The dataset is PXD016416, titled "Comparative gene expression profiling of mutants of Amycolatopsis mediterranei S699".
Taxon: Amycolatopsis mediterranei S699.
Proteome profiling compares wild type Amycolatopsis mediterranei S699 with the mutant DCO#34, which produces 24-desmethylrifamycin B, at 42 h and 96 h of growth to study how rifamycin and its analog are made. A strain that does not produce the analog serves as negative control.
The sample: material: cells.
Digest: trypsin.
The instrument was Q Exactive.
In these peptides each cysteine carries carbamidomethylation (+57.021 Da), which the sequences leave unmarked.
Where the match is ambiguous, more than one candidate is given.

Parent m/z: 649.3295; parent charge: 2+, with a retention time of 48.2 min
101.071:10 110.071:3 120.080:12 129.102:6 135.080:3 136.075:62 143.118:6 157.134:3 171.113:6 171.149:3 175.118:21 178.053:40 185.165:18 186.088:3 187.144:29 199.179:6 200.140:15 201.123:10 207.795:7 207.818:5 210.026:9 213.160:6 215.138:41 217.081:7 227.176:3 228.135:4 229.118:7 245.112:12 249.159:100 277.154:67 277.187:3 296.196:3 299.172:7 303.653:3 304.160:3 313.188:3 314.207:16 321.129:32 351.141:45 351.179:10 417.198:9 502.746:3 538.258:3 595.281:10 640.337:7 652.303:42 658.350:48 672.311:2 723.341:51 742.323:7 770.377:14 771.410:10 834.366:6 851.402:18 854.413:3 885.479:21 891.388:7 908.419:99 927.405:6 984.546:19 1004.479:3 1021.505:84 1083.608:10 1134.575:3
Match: YLLGQAGGSFER (very high, 99%)
Modifications: none; Elemental formula: C58H88N16O18; Share of listed intensity explained: 57%; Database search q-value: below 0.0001; Measured neutral mass: 1296.644 Da
Ion assignments:
- 101.07: immonium Q
- 120.08: immonium F
- 136.08: immonium Y
- 143.12: internal LG-CO
- 171.11: internal LG
- 175.12: y(1)+
- 186.09: internal GQ
- 199.18: internal LL-CO
- 227.18: internal LL
- 249.16: a(2)+
- 277.15: b(2)+
- 299.17: internal LGQ
- 304.16: y(2)+
- 417.20: y(8)-H2O++
- 502.75: y(10)-NH3++
- 538.26: y(4)+
- 595.28: y(5)+
- 652.30: y(6)+
- 723.34: y(7)+
- 834.37: y(8)-NH3+
- 851.40: y(8)+
- 891.39: y(9)-NH3+
- 908.42: y(9)+
- 1004.48: y(10)-NH3+
- 1021.51: y(10)+
Probable co-eluting peptide: TLVVNLPGSGGGVK [z=2] - b(2)+ 215.14, b(3)+ 314.21, y(8)+ 658.35, y(10)+ 885.48, y(11)+ 984.55, y(12)+ 1083.61